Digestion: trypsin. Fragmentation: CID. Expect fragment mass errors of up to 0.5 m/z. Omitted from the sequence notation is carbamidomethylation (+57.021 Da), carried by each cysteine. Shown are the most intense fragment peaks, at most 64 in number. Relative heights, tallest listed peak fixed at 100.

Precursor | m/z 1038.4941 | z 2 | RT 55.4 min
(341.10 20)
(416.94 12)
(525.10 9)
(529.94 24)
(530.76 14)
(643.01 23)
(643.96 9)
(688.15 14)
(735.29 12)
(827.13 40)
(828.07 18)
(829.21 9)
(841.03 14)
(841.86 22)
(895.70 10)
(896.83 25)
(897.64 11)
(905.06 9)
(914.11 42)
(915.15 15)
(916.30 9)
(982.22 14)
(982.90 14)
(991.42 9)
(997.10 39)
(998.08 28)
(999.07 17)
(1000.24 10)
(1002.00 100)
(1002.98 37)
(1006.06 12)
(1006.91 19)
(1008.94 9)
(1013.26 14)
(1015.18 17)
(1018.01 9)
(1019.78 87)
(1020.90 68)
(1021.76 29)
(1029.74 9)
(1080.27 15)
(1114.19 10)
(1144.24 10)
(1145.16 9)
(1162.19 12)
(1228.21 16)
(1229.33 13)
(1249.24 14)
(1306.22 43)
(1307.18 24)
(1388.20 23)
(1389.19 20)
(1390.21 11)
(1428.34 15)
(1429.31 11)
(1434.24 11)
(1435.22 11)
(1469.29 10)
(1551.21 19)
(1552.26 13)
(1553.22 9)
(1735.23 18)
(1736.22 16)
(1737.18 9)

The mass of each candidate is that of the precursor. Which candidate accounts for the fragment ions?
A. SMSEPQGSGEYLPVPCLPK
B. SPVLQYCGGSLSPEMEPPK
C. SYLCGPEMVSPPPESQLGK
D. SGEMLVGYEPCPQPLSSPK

B fits best. Matched b and y ion counts: 0 for A, 14 for B, 1 for C and 1 for D.

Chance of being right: 98%
Fragment ions: 341.10 = y3+, 525.10 = b5+, 688.15 = b6+, 827.13 = y7+, 828.07 = y7+ isotope, 896.83 = y16++, 905.06 = b8+, 914.11 = y8+, 915.15 = y8+ isotope, 1114.19 = y10+, 1144.24 = b11-H2O+, 1162.19 = b11+, 1228.21 = y12+, 1229.33 = y12+ isotope, 1249.24 = b12+, 1388.20 = y13+, 1389.19 = y13+ isotope, 1551.21 = y14+, 1552.26 = y14+ isotope